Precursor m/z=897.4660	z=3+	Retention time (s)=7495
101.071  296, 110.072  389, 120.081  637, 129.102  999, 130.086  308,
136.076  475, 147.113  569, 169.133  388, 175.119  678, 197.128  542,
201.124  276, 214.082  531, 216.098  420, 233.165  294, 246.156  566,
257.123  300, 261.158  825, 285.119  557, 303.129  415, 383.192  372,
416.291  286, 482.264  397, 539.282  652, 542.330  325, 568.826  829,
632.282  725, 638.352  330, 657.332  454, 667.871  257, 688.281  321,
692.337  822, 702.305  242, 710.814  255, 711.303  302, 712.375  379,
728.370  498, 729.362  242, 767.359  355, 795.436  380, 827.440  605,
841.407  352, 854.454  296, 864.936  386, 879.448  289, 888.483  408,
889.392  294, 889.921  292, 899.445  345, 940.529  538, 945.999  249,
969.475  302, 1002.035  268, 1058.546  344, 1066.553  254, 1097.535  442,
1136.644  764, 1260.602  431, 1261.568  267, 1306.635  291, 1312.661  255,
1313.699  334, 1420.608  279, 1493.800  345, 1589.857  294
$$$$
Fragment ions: y1 +K at 147.113, y2 +N at 261.158, y6 at 657.332, y7 +A at 728.370, y8 +V at 827.440, y9 +I at 940.529, y11 +PV at 1136.644, y11^2 at 568.826, y13^2 +PT at 667.871, y16 +PAS at 1589.857, y16^2 at 795.436, y20^2 at 1002.035, y21^2 +E at 1066.553, b3 +(carb)-STA at 303.129, b6 +QQE at 688.281, y1-H2O at 129.102, y1-NH3 at 130.086, b2-H2O at 214.082, b3-H2O at 285.119, internal SPTP at 383.192, imm Q at 101.071, imm H at 110.072
First choice: (carb)-STAQQELDGKPASPTPVIVASHTANK
Chance of being right: 0.90
Formula: C114H188N34O41; Calculated mass: 2689.3671 Da; Precursor error: +3.4 ppm; Bonds covered: 12 of 25; From protein: Coatomer subunit beta' (COPB2, P35606); Position in protein: 847-872; Protein's organism: Homo sapiens

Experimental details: Organism of origin: Homo sapiens. Experimental condition: material: cell line; strain: KURAMOCHI. The proteins underwent trypsin digestion. Fragmented using HCD.